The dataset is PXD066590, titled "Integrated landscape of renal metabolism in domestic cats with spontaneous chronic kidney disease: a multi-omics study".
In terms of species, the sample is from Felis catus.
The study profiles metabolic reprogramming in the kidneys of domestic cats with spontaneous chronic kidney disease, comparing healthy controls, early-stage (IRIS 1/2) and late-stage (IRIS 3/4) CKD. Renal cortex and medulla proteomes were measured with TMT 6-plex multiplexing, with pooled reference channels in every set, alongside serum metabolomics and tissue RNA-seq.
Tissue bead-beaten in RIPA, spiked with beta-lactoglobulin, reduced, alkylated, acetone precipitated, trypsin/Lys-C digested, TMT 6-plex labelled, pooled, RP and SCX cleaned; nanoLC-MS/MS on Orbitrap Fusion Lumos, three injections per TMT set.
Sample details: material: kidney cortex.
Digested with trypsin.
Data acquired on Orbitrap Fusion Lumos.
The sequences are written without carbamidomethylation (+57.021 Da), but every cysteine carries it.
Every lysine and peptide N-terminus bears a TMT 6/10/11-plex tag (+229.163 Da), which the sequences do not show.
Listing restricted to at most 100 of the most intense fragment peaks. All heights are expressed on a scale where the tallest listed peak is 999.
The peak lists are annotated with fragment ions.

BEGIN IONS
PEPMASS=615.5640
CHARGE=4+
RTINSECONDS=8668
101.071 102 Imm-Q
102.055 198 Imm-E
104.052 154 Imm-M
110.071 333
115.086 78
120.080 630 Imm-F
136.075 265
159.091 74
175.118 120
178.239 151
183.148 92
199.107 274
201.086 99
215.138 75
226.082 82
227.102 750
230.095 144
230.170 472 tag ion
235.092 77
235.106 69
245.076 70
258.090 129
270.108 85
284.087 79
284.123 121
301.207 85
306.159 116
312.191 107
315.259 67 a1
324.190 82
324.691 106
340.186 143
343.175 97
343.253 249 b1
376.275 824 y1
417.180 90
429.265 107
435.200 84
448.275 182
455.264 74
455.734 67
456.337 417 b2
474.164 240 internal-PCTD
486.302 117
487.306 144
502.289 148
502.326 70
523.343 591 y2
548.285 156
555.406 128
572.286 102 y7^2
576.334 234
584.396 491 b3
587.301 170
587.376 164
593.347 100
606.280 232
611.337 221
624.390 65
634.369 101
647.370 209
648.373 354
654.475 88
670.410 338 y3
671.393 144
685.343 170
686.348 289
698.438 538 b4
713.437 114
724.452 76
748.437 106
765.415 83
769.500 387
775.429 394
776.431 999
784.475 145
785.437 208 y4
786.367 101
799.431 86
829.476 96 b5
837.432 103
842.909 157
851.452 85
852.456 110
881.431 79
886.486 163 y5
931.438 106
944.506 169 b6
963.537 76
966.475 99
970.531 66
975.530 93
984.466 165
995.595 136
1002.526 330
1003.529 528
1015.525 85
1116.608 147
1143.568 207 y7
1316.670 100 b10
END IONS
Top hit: LIQNMDATAEPCTDFFK
Probability: 99%
Lower-ranked matches: n/a
Mods: only the fixed ones; Formula: C103[13C]8H173N23[15N]2O33S2; Calculated monoisotopic mass: 2458.2278 Da; Mass error: -0.4 ppm; Bonds covered: 12 of 16; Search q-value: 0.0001; Source protein: Neprilysin (MME, A0ABI7WS94); Taxon: Felis catus; Residues whose order the peaks leave open: A7-E10, P11-C12